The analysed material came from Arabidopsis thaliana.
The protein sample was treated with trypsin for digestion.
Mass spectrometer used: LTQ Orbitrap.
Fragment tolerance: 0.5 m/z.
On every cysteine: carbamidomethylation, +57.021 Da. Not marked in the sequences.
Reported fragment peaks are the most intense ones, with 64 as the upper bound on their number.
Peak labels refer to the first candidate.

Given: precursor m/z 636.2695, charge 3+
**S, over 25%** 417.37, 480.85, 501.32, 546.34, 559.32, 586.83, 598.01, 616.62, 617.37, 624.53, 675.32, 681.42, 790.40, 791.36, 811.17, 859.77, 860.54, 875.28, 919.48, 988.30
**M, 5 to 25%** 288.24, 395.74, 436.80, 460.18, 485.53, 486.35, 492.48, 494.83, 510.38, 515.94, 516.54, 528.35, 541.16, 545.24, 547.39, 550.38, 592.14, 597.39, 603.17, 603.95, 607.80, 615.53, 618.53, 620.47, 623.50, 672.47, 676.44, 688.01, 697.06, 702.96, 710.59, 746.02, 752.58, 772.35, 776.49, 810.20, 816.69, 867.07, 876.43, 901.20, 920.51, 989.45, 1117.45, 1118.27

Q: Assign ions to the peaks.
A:
288.24: y2
395.74: y6^2
417.37: y3
460.18: y7^2
494.83: b8^2
510.38: b9-H3PO4^2
528.35: y4-H2O
546.34: y4
547.39: y4 isotope
550.38: b9-H2O^2
559.32: b9^2
616.62: b10^2
672.47: b11-H2O^2
675.32: y5
676.44: y5 isotope
681.42: b11^2
697.06: b12-H3PO4^2
702.96: y11^2
746.02: b12^2
772.35: y6-H2O
776.49: y12^2
790.40: y6
791.36: y6 isotope
810.20: b13^2
811.17: y13-H3PO4^2
859.77: y13^2
867.07: b14^2
875.28: b7
876.43: b7 isotope
919.48: y7
920.51: y7 isotope
988.30: b8
989.45: b8 isotope
1117.45: b9
1118.27: b9 isotope

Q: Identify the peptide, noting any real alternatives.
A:
  STS[Phospho]FKDEIEDEEELR, 90%
  S[Phospho]TSFKDEIEDEEELR, 5%

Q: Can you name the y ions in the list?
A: y2, y3, y4, y5, y6, y7, y11, y12 and y13.

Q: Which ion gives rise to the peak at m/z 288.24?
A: mz=288.24; ion=y2; description=the last 2 residues (LR), charge 1+

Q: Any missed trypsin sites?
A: 1, located after K5.